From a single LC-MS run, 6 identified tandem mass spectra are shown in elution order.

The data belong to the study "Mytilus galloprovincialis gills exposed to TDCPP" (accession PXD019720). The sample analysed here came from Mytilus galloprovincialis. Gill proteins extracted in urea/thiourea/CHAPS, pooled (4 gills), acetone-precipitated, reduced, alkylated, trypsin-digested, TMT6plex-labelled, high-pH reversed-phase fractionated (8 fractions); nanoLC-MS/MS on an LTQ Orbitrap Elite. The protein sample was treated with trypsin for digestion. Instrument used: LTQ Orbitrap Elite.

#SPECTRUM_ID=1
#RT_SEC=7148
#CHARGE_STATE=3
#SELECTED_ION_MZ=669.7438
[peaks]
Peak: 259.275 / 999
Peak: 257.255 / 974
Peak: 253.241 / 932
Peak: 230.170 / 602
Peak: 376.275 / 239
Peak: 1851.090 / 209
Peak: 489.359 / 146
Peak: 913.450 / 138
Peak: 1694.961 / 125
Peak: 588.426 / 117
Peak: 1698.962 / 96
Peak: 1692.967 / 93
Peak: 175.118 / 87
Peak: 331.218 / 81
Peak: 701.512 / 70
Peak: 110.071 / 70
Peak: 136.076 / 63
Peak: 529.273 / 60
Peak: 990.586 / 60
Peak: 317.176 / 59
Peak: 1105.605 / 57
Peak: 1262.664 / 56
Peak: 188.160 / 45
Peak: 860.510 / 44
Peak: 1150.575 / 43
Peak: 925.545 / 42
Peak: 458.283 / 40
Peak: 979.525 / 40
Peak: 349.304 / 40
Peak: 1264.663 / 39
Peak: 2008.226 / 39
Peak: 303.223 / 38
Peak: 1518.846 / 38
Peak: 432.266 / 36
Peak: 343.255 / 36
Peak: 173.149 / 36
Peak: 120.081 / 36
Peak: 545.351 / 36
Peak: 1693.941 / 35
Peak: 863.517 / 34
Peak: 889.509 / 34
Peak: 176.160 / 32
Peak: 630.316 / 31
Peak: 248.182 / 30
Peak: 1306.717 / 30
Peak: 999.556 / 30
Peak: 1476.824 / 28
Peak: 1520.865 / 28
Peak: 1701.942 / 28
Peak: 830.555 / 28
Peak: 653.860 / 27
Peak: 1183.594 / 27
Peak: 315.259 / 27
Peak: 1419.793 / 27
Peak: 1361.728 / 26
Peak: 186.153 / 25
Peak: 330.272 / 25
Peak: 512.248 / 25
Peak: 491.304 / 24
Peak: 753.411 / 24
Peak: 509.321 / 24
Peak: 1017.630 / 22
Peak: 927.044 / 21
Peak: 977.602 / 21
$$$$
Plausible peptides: {"[TMT6plex]-TTLK[TMT6plex]DC[Carbamidomethyl]ELVLK[TMT6plex]": "99%"}
Chemical formula: C81[13C]12H162N17[15N]3O25S; Monoisotopic mass: 2006.2054 Da; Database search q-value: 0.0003
Identified fragments: [(376.28, "y1"), (489.36, "y2"), (588.43, "y3"), (701.51, "y4"), (830.56, "y5"), (990.59, "y6"), (1105.61, "y7"), (331.22, "b1"), (432.27, "b2"), (545.35, "b3"), (1017.63, "b5"), (509.32, "b5²⁺"), (1306.72, "b7"), (653.86, "b7²⁺"), (1419.79, "b8"), (1518.85, "b9"), (303.22, "a1"), (230.17, "whole tag")]
Probable second peptide in the scan: [TMT6plex]-LDK[TMT6plex]YNPWTPQER (3+), giving y1 175.12, b2 458.28, y4 529.27, y5 630.32, y7 913.45, b8 1476.82, b10 1701.94

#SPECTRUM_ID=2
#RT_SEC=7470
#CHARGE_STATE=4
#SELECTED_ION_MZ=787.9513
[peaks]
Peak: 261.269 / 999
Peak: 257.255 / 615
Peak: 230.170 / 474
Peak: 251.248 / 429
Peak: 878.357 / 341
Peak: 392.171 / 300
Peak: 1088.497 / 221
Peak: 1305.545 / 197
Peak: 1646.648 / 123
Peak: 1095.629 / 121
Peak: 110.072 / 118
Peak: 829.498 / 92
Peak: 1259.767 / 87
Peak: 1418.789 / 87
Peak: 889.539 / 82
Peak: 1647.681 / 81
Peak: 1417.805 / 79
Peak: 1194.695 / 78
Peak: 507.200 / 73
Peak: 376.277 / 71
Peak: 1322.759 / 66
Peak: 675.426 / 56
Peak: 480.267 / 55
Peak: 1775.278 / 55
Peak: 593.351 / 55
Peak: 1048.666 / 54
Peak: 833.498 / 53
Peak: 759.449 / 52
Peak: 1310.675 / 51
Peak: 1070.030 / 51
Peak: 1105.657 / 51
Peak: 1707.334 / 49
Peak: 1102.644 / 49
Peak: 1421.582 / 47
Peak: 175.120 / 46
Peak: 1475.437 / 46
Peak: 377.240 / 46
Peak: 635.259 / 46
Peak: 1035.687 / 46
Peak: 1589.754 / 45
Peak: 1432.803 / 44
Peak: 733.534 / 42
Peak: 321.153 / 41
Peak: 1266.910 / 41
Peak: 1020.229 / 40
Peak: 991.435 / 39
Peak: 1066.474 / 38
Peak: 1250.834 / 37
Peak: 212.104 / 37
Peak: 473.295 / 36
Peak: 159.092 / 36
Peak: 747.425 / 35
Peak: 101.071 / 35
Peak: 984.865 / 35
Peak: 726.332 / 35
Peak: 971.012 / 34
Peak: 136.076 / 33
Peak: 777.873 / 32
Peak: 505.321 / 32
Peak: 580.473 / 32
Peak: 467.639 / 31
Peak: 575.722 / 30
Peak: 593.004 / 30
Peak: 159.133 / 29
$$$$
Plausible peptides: {"[TMT6plex]-MK[TMT6plex]DVYVQNPALGDPNSLDK[TMT6plex]K[TMT6plex]": "90%"}
Chemical formula: C129[13C]16H238N30[15N]4O40S; Monoisotopic mass: 3147.7773 Da; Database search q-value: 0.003
Identified fragments: [(376.28, "y1"), (733.53, "y2"), (1048.67, "y5"), (1259.77, "y7"), (833.50, "b3"), (1095.63, "b5"), (1194.70, "b6"), (1322.76, "b7"), (1418.79, "b8-H2O"), (101.07, "immonium Q"), (136.08, "immonium Y"), (230.17, "whole tag")]

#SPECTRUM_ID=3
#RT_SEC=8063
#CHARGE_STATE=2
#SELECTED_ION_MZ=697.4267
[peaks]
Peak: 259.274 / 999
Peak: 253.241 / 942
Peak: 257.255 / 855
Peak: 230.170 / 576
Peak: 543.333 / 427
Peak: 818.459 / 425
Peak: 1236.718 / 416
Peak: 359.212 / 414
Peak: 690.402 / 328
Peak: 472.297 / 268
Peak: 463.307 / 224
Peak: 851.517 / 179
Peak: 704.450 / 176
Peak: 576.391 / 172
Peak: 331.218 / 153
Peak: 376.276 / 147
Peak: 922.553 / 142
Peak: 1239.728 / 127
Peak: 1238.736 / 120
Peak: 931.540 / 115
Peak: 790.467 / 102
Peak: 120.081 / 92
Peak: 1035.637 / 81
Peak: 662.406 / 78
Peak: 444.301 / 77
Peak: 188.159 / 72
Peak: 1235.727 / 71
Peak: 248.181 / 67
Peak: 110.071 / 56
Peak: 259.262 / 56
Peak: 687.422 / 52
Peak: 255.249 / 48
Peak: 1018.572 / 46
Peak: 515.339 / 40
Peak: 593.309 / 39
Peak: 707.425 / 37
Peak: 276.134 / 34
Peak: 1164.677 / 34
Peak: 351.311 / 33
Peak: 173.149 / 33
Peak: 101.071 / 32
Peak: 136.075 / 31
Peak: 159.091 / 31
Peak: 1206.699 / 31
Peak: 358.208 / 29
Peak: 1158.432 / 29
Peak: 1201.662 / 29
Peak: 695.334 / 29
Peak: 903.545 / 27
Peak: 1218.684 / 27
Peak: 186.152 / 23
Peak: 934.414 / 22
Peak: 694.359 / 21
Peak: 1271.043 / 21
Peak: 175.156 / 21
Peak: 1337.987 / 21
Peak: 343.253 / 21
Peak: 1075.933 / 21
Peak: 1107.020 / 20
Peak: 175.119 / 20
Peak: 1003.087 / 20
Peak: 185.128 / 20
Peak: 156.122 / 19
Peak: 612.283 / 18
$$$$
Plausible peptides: {"[TMT6plex]-ELAFQISK[TMT6plex]": "99%"}
Chemical formula: C59[13C]8H110N12[15N]2O17; Monoisotopic mass: 1392.8382 Da; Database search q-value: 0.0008
Identified fragments: [(376.28, "y1"), (463.31, "y2"), (576.39, "y3"), (704.45, "y4"), (851.52, "y5"), (922.55, "y6"), (1035.64, "y7"), (359.21, "b1"), (472.30, "b2"), (543.33, "b3"), (690.40, "b4"), (818.46, "b5"), (931.54, "b6"), (1018.57, "b7"), (687.42, "y4-NH3"), (331.22, "a1"), (444.30, "a2"), (515.34, "a3"), (662.41, "a4"), (790.47, "a5"), (903.55, "a6"), (101.07, "immonium Q"), (120.08, "immonium F"), (230.17, "whole tag")]

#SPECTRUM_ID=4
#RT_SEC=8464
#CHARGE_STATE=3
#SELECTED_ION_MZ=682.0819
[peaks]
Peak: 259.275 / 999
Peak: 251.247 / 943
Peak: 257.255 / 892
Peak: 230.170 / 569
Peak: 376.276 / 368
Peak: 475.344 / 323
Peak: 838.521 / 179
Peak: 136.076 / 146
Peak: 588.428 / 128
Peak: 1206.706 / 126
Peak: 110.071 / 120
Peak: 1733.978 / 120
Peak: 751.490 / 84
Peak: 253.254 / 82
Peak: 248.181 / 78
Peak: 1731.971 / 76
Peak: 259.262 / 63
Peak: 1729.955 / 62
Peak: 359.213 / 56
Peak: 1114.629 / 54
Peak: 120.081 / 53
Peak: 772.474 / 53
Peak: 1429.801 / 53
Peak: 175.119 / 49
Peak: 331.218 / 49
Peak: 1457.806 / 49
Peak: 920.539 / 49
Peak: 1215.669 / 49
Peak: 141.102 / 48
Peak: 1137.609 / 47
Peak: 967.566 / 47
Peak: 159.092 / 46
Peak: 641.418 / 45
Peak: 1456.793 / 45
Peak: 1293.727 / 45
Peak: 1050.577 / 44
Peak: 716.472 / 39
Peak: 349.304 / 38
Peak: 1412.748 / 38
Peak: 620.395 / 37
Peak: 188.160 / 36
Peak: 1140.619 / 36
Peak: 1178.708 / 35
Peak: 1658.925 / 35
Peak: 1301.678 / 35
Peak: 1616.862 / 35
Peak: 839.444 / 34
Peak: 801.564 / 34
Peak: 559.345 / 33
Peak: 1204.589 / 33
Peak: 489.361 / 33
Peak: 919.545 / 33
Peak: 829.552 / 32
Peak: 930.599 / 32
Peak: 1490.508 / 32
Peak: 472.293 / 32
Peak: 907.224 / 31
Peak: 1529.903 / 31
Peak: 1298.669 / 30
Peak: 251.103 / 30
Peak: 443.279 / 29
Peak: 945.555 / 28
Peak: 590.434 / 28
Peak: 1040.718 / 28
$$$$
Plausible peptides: {"[TMT6plex]-EK[TMT6plex]LTFESYIVK[TMT6plex]": "99%"}
Chemical formula: C88[13C]12H161N16[15N]3O25; Monoisotopic mass: 2043.2225 Da; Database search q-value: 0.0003
Identified fragments: [(376.28, "y1"), (475.34, "y2"), (588.43, "y3"), (751.49, "y4"), (838.52, "y5"), (967.57, "y6"), (1114.63, "y7"), (1215.67, "y8"), (359.21, "b1"), (716.47, "b2"), (829.55, "b3"), (930.60, "b4"), (1206.71, "b6"), (1293.73, "b7"), (1456.79, "b8"), (331.22, "a1"), (801.56, "a3"), (1178.71, "a6"), (120.08, "immonium F"), (136.08, "immonium Y"), (230.17, "whole tag"), (1457.81, "b8 isotope")]

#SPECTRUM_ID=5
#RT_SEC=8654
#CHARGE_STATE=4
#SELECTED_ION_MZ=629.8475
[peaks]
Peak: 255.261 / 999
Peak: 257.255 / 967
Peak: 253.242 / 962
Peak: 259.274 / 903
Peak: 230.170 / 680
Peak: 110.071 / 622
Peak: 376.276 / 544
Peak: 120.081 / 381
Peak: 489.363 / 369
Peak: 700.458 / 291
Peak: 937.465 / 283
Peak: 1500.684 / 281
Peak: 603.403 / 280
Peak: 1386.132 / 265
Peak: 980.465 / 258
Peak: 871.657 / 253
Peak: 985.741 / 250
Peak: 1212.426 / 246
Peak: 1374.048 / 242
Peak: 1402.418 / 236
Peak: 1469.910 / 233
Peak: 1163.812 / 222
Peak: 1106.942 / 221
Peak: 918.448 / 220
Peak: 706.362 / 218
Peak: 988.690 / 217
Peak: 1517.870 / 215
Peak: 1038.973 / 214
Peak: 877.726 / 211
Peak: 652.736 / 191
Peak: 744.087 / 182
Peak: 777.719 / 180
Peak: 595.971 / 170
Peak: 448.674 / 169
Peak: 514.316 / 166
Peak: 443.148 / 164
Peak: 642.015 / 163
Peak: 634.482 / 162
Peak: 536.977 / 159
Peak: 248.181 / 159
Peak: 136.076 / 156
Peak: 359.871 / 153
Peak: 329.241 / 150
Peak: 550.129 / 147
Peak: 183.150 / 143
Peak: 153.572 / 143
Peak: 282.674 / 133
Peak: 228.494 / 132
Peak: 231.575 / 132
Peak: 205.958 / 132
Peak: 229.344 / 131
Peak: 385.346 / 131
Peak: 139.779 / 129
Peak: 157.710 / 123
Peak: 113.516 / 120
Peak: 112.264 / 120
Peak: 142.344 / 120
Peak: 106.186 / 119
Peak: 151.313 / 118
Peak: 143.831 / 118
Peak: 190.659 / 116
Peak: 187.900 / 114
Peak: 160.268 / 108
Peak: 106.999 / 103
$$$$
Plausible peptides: {"[TMT6plex]-VQSMFDK[TMT6plex]YEETPNLK[TMT6plex]": "90%"}
Chemical formula: C105[13C]12H185N22[15N]3O33S; Monoisotopic mass: 2515.3601 Da; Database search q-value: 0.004
Identified fragments: [(376.28, "y1"), (489.36, "y2"), (603.40, "y3"), (700.46, "y4"), (329.24, "b1"), (937.47, "b6"), (120.08, "immonium F"), (136.08, "immonium Y"), (230.17, "whole tag")]

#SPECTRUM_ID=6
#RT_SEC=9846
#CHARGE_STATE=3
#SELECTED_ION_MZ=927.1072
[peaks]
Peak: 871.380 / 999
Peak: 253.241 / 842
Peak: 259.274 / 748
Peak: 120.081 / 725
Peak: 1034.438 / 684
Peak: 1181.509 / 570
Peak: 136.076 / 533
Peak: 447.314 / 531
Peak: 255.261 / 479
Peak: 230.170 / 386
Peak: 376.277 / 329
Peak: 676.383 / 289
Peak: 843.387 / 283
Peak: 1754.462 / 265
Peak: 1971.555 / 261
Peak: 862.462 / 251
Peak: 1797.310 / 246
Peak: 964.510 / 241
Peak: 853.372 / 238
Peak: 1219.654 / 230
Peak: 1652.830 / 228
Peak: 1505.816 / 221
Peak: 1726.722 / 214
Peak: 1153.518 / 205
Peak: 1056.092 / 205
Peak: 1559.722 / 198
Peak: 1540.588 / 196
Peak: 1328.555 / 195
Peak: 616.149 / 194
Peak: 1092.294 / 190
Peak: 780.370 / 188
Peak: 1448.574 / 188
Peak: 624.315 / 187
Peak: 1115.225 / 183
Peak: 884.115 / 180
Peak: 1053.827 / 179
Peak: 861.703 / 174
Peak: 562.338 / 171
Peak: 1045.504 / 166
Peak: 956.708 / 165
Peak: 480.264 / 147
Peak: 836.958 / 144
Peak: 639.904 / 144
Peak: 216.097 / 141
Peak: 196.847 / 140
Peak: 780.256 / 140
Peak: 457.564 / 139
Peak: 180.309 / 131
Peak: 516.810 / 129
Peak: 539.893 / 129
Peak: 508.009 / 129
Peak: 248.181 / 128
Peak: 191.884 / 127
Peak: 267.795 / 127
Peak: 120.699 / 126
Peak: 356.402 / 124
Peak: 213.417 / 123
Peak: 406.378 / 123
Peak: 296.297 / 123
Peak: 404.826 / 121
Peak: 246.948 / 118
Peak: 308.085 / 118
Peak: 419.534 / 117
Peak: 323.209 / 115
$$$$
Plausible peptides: {"[TMT6plex]-SYGSSC[Carbamidomethyl]YFFSQTTATWNDAK[TMT6plex]": "99%"}
Chemical formula: C119[13C]8H181N27[15N]2O39S; Monoisotopic mass: 2778.3001 Da; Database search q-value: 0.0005
Identified fragments: [(376.28, "y1"), (447.31, "y2"), (562.34, "y3"), (676.38, "y4"), (862.46, "y5"), (480.26, "b2"), (624.32, "b4"), (871.38, "b6"), (1034.44, "b7"), (1181.51, "b8"), (853.37, "b6-H2O"), (843.39, "a6"), (1153.52, "a8"), (120.08, "immonium F"), (136.08, "immonium Y"), (230.17, "whole tag")]